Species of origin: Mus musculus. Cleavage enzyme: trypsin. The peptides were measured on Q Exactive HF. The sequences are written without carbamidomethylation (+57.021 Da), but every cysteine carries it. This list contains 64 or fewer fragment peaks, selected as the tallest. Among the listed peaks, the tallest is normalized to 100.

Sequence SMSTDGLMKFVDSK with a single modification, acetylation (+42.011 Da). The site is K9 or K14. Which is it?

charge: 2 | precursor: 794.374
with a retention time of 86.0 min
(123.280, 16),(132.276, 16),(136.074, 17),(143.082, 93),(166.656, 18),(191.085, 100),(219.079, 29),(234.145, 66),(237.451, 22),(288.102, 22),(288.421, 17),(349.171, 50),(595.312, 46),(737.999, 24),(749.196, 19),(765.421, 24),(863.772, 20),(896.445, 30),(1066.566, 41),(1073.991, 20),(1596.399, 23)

SMSTDGLMK(+42.01)FVDSK, modified at K9. y(2) at 234.145, y(3) at 349.171 and y(5) at 595.312 will fit K9 but will not fit K14.

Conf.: 99%
Identified fragments: 234.145: y(2), 349.171: y(3), 595.312: y(5), 765.421: y(6), 896.445: y(7), 1066.566: y(9), 219.079: b(2), 288.102: b(3)-H2O, 191.085: a(2)